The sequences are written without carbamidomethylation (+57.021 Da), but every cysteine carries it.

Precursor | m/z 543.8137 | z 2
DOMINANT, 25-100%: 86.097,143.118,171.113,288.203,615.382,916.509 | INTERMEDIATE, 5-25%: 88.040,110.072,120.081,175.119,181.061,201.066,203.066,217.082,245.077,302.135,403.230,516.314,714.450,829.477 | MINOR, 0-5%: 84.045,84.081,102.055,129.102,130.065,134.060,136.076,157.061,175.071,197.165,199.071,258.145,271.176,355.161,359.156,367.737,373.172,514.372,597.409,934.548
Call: GISN[Deamidated]VVLDIR (confidence 99%)
Chemical formula: C47H83N13O16; Precursor error: +4.4 ppm; Share of listed intensity explained: 81%; Bonds covered: 8 of 9; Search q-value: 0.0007; Protein match: Uroporphyrinogen decarboxylase (URO-D) domain-containing protein (TEPIRE1_0326, U4QKJ7); Protein positions: 224-233; Species: Tepidanaerobacter acetatoxydans; Residues whose order the peaks leave open: G1-I2
Peak labels: 175.12 (y1), 288.20 (y2), 403.23 (y3), 516.31 (y4), 615.38 (y5), 714.45 (y6), 829.48 (y7), 916.51 (y8), 171.11 (b2), 258.15 (b3), 373.17 (b4), 271.18 (y2-NH3), 355.16 (b4-H2O), 143.12 (a2), 175.07 (internal SN[Deamidated]-CO), 203.07 (internal SN[Deamidated]), 302.14 (internal SN[Deamidated]V), 86.10 (Imm-L/I), 88.04 (Imm-D)

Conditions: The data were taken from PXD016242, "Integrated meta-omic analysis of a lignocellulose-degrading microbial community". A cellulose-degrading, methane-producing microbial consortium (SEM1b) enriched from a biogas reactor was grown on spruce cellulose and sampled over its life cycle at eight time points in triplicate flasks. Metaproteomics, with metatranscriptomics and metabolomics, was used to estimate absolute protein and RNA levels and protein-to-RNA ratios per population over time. Conditions of this sample: organism: SEM1b microbial consortium (Ruminiclostridium thermocellum, Coprothermobacter proteolyticus, Methanothermobacter thermautotrophicus and others); material: cells from culture; medium: spruce cellulose medium; time: 23 h. Proteins were cut into peptides with trypsin. Run on Q Exactive, fragmented with HCD.